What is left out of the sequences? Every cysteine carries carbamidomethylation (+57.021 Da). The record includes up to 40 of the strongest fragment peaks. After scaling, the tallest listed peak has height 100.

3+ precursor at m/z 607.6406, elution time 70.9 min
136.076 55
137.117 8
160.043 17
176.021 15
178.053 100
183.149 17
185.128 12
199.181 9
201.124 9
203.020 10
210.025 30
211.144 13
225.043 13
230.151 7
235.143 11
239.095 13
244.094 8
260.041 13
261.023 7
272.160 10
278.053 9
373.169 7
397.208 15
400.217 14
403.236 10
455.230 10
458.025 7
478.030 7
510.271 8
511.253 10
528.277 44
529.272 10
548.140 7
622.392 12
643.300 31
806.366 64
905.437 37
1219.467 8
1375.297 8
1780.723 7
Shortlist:
1. YGPIADVSIVYDQQSR[Label:13C(6)15N(4)] (0.90)
Monoisotopic mass: 1819.8980 Da; Error: +1.1 ppm; Explained intensity: 50%; Cleavages seen: 7 of 15; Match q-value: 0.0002; Protein's organism: Homo sapiens; Precursor neutral mass: 1819.900 Da
Fragment annotation: 136.076 = Y immonium | 183.149 = internal-PI-CO | 185.128 = y1 | 201.124 = internal-SI | 211.144 = internal-PI | 244.094 = internal-DQ | 272.160 = y2 | 373.169 = internal-ADVS | 397.208 = internal-PIAD | 400.217 = y3 | 510.271 = y4-H2O | 511.253 = y4-NH3 | 528.277 = y4 | 643.300 = y5 | 806.366 = y6 | 905.437 = y7

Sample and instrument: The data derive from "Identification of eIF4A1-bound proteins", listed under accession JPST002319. The sample analysed here came from Homo sapiens. Recorded for this sample: strain: HEK293; material: cells; extract: streptavidin pulldown; silac mix: light naive cells vs heavy SBP-tagged eIF4A1-expressing cells. Digestion: trypsin. The data come from Q Exactive.